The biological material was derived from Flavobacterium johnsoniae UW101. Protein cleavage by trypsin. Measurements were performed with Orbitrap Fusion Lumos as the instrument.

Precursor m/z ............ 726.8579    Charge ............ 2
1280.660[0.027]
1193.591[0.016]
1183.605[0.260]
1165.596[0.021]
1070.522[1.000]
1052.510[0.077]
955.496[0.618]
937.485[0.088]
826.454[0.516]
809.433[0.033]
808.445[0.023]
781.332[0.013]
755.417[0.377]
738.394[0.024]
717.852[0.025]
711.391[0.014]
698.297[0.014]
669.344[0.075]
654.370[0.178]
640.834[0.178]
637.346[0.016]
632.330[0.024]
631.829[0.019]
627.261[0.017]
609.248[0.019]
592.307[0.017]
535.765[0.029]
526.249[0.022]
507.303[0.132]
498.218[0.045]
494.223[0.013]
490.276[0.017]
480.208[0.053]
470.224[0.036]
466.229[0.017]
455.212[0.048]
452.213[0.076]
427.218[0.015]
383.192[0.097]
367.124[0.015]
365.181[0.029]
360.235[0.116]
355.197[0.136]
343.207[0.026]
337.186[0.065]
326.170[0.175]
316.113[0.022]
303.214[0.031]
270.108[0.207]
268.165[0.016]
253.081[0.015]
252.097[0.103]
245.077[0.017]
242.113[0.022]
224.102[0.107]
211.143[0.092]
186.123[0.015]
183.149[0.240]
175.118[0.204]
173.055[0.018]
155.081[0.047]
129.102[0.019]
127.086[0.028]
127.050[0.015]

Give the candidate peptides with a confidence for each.
N[Deamidated]GPLDEATFFGKR
How sure: 0.99

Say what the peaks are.
y9: 1070.522
y8: 955.496
y7: 826.454
y6: 755.417
y10: 1183.605
internal PL-CO: 183.149
b3: 270.108
y1: 175.118
y11++: 640.834
y5: 654.370
internal PLD: 326.170
a4: 355.197
y4: 507.303
y3: 360.235
b3-H2O: 252.097
b4: 383.192
internal PL: 211.143
y8-H2O: 937.485
y9-H2O: 1052.510
y12++: 669.344
b5-H2O: 480.208
internal PLDE: 455.212
internal GP: 155.081
b5: 498.218
a5: 470.224
y7-NH3: 809.433
y2: 303.214
y9++: 535.765
b4-H2O: 365.181
internal GP-CO: 127.086
y11: 1280.660
y3-NH3: 343.207
parent-H2O++: 717.852
y11-H2O++ isotope: 632.330
y6-NH3: 738.394
y7-H2O: 808.445
internal DEA: 316.113
internal PLDEA: 526.249
a3: 242.113
y10-H2O: 1165.596
b6-H2O: 609.248
y11-H2O++: 631.829
b2: 173.055
internal DE: 245.077
y10++: 592.307
b6: 627.261
y4-NH3: 490.276
internal GPL: 268.165
y5-NH3: 637.346
b3-NH3: 253.081
internal GK: 186.123
b7: 698.297
b8-H2O: 781.332

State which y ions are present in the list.
y1, y2, y3, y4, y5, y6, y7, y8, y9, y10, y11 and y12.

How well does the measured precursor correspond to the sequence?
The deviation from the calculated m/z of 726.8595 is -2.2 ppm.

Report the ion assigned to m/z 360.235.
Ion y3 is the peak at m/z 360.235: the last 3 residues (GKR), charge 1+.